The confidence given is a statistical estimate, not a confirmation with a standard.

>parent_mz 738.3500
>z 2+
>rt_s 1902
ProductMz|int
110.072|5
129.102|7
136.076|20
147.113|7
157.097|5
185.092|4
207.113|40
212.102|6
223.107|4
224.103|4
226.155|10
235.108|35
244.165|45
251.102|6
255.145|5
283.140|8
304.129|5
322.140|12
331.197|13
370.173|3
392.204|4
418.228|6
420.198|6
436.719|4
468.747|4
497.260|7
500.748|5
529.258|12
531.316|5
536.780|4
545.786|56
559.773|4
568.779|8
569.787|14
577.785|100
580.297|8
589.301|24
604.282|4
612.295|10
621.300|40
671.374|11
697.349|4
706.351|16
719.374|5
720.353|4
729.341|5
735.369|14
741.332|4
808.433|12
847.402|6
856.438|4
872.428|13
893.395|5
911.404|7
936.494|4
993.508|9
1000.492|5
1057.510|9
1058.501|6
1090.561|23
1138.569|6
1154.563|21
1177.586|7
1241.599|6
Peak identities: [(110.072, "imm(H)"), (129.102, "y1-H2O+"), (136.076, "imm(Y)"), (147.113, "y1+"), (157.097, "int. SP-CO"), (185.092, "int. SP"), (207.113, "a2+"), (212.102, "int. PGG"), (223.107, "int. YS-CO"), (226.155, "y2-H2O+"), (235.108, "b2+"), (244.165, "y2+"), (251.102, "int. YS"), (283.140, "int. PGGA"), (304.129, "b3-H2O+"), (322.140, "b3+"), (331.197, "y3+"), (418.228, "y4+"), (420.198, "int. PGGAH"), (436.719, "y8++"), (468.747, "y10-CH4SO++"), (497.260, "y11-CH4SO++"), (500.748, "y10++"), (529.258, "y11++"), (531.316, "y5+"), (545.786, "y12-CH4SO++"), (568.779, "y12-H2O++"), (577.785, "y12++"), (589.301, "y13-CH4SO++"), (612.295, "y13-H2O++"), (621.300, "y13++"), (671.374, "y7-CH4SO+"), (706.351, "precursor-CH4SO++"), (729.341, "precursor-H2O++"), (735.369, "y7+"), (741.332, "b8+"), (808.433, "y8-CH4SO+"), (872.428, "y8+"), (936.494, "y10-CH4SO+"), (993.508, "y11-CH4SO+"), (1000.492, "y10+"), (1057.510, "y11+"), (1090.561, "y12-CH4SO+"), (1154.563, "y12+"), (1241.599, "y13+")]
First choice: AYSPGGAHGM(+15.99)LSSPK
Chance of being right: 0.99
PTMs: oxidation on M10 | Monoisotopic mass: 1474.6875 Da | Precursor mass error: -1.4 ppm | Bonds covered: 11 of 14 | Source protein: AT-rich interactive domain-containing protein 3A (ARID3A, Q99856) | Location: 360-374 | Taxon: Homo sapiens

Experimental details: The sample was taken from Homo sapiens. The spectra were recorded with HCD fragmentation.